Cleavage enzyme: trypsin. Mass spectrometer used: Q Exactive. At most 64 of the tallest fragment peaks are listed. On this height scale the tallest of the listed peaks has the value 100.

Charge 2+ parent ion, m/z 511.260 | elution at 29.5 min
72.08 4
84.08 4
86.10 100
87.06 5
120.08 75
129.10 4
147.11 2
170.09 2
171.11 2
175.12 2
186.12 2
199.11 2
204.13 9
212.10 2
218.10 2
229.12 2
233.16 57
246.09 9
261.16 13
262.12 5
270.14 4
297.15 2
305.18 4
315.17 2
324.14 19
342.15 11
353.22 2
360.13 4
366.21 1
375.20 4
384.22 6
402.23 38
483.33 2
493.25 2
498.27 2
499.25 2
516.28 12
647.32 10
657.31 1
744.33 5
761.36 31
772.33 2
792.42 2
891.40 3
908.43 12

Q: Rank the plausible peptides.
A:
1. LFNMNPTGK (secure)

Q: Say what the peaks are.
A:
84.08,K-NH3 immonium
86.10,L/I immonium
87.06,N immonium
120.08,F immonium
129.10,y1-H2O
147.11,y1
171.11,internal PT-CO
186.12,y2-H2O
199.11,internal PT
204.13,y2
212.10,internal NP
218.10,internal NM-CO
233.16,a2
246.09,internal NM
261.16,b2
262.12,internal FN
305.18,y3
360.13,internal NMN
375.20,b3
384.22,y4-H2O
402.23,y4
498.27,y5-H2O
499.25,y5-NH3
516.28,y5
647.32,y6
744.33,y7-NH3
761.36,y7
891.40,y8-NH3
908.43,y8

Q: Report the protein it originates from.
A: succinate dehydrogenase (sdhB, Q1D6J0), residues 192 to 200.

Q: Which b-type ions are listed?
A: b2 and b3.